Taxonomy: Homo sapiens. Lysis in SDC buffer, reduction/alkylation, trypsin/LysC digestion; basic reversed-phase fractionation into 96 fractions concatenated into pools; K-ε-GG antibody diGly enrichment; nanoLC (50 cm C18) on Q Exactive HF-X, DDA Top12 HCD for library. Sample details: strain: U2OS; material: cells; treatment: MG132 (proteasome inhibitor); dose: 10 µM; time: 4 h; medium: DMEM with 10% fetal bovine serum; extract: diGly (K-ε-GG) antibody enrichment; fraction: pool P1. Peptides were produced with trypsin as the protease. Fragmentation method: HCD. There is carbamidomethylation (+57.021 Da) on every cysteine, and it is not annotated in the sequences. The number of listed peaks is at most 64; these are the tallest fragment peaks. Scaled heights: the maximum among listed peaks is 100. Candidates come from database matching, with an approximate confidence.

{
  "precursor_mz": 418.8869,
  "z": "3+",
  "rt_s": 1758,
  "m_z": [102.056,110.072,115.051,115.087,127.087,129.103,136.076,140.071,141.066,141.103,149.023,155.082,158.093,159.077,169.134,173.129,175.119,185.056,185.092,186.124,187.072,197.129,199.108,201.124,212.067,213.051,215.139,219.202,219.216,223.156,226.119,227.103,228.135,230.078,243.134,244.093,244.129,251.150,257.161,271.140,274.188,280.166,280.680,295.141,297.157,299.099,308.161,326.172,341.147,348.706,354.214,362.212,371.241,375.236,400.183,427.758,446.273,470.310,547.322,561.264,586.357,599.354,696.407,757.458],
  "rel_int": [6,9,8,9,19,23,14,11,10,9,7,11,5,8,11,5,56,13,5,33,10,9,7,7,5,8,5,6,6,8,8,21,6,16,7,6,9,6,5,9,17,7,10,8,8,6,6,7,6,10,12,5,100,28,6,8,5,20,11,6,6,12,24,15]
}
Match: DNSK[+114.0429]PEVPVR 99%
PTMs: a diglycine remnant of ubiquitin on K4
Cleavages seen: 7 of 9
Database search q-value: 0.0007
Organism: Homo sapiens
Measured neutral mass: 1253.639 Da
Order not fixed by the main ion series: D1-N2, S3-K4
Matched peaks: [(102.06, "immonium E"), (158.09, "y1-NH3+"), (169.13, "int VP-CO"), (175.12, "y1+"), (186.12, "y3++"), (197.13, "int VP"), (199.11, "int PE-CO"), (212.07, "b2-H2O+"), (213.05, "b2-NH3+"), (227.10, "int PE"), (230.08, "b2+"), (257.16, "y2-NH3+"), (274.19, "y2+"), (299.10, "b3-H2O+"), (308.16, "int PEV-H2O"), (326.17, "int PEV"), (348.71, "y6++"), (354.21, "y3-NH3+"), (371.24, "y3+"), (470.31, "y4+"), (599.35, "y5+"), (696.41, "y6+")]